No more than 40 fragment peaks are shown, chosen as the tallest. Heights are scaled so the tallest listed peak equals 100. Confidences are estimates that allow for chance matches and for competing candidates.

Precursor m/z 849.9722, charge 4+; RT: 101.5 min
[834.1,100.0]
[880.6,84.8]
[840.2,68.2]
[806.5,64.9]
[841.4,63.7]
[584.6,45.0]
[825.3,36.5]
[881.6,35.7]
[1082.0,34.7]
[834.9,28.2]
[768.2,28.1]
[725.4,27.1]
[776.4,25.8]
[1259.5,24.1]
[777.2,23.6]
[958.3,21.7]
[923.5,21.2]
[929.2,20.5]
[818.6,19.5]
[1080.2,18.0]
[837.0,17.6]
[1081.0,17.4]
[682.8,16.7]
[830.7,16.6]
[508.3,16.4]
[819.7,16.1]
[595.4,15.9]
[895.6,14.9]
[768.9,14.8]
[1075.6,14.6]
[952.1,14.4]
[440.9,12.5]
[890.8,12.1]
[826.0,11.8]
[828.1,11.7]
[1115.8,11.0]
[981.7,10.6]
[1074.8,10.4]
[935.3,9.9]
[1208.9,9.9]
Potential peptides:
1. (tmtpro)-K(tmtpro)TLTDGVLDINHEQENTPSTSGK(tmtpro) (confident)
Theoretical neutral mass: 3395.8354 Da | Mass error: +7.1 ppm | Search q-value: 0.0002 | From protein: Liprin-alpha-1 (PPFIA1, Q13136) | Position in protein: 214-236 | Organism: Homo sapiens
Annotated peaks: y2 at 508.3 | y3 at 595.4 | y6 at 880.6 | y6^2 at 440.9 | y7 at 981.7 | y14^2 at 923.5 | y18^2 at 1115.8 | b5^2 at 584.6 | b13^3 at 682.8 | b16^2 at 1208.9 | b16^3 at 806.5 | b17^2 at 1259.5 | b17^3 at 840.2 | b14^3 or y17^3 at 725.4 | b9^2 or y19-H2O^3 at 776.4 | y6 iso1 at 881.6

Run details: Source species: Homo sapiens. Sample conditions: strain: HEK293A; material: cells; extract: streptavidin pulldown of biotinylated proteins; multiplexed conditions: Galphaq(Q209L)-TurboID, Galphaq(wild type)-TurboID, TurboID-CaaX control. Enzymatic digestion was performed using trypsin. The instrument in this experiment was Orbitrap Fusion; ions were fragmented by CID. The fragment scans are low resolution (about ±0.5 m/z).